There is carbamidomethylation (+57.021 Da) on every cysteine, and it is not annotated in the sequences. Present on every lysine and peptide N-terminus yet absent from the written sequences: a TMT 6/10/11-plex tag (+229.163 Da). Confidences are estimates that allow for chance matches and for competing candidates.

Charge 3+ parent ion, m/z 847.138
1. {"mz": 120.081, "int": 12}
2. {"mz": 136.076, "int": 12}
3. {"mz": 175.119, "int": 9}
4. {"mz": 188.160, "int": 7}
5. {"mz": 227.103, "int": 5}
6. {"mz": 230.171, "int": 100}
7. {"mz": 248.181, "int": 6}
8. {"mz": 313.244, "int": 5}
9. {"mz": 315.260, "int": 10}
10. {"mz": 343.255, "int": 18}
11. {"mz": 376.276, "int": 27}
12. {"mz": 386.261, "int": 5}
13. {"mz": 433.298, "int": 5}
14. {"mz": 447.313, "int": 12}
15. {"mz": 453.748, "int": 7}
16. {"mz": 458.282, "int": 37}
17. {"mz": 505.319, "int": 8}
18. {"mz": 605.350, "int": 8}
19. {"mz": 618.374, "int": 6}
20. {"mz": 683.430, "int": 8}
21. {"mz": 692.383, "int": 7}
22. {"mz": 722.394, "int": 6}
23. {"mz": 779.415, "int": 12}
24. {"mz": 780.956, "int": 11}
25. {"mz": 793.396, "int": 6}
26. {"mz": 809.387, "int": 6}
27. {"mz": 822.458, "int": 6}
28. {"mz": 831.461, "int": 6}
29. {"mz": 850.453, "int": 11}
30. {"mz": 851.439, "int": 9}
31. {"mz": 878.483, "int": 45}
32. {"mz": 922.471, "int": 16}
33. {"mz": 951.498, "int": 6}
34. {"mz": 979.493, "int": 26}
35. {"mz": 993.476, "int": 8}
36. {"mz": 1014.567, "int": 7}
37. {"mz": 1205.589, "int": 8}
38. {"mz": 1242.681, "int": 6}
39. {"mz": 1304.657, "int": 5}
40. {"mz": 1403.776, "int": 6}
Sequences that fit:
* LDFSSAEPEVKPFEEK | secure
Modifications: only the fixed ones
Chemical formula: C108[13C]12H186N21[15N]3O35
Monoisotopic mass: 2538.3826 Da
Matched intensity: 73%
From protein: Dedicator of cytokinesis protein 9 (Dock9, Q8BIK4)
Position in protein: 359-374
Species: Mus musculus
Observed mass: 2538.392 Da
Fragment assignments: imm(F) = 120.08; internal-EP = 227.10; intact tag = 230.17; a1 = 315.26; b1 = 343.26; y1 = 376.28; b2 = 458.28; y2 = 505.32; b3 = 605.35; y6++ = 618.37; internal-PEVK = 683.43; b4 = 692.38; b5 = 779.42; y9++ = 780.96; b11-H2O++ = 822.46; b11++ = 831.46; b6 = 850.45; y5 = 878.48; a7 = 951.50; b7 = 979.49; b9 = 1205.59; b10 = 1304.66

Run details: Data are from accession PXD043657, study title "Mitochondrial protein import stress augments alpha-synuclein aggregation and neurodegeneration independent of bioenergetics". Sampled organism(s): Mus musculus. Conditions of this sample: material: spinal cord, Triton X-100 insoluble fraction; extract: 0.5% Triton X-100 insoluble fraction. Cleavage enzyme: trypsin. The mass spectrometer was Orbitrap Fusion Lumos.